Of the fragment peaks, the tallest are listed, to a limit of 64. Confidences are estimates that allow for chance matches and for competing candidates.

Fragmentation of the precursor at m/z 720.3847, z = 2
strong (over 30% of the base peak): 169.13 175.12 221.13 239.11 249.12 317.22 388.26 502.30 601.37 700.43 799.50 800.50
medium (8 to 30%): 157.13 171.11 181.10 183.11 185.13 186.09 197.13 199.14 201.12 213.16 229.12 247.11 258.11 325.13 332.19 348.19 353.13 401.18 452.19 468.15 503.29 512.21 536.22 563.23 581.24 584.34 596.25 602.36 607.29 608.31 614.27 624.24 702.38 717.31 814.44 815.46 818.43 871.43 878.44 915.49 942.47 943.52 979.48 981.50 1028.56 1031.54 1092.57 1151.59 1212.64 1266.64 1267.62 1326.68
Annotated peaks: 175.12 y1 +R | 607.29 y5 | 878.44 y8 +GTL | 979.48 y9 +T | 1092.57 y10 +L | 249.12 b2 +TF | 348.19 b3 +V | 814.44 y8-CH4SO | 915.49 y9-CH4SO | 702.38 b7-H2O | 221.13 a2
Peptide call: TFVLTGTLPTM(+15.99)SR (prob. 0.98)
Modifications: oxidation on M11
Molecular formula: C63H106N16O20S
Monoisotopic mass: 1438.7490 Da
Precursor mass error: +4.1 ppm
Backbone bonds with an ion: 6 of 12
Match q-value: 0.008
From protein: DNA ligase (ligA, Q1LNG5)
Location: 648-660
Order not shown by the fragments: T1-F2, G6-L8, P9-S12

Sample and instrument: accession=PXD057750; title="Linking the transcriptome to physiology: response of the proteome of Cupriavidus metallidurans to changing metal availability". The sample comes from Cupriavidus metallidurans CH34. Sample conditions: medium: Tris-buffered mineral salt medium with sodium gluconate. The sample was digested using trypsin. The instrument was Orbitrap Exploris 480, and the fragmentation method was HCD.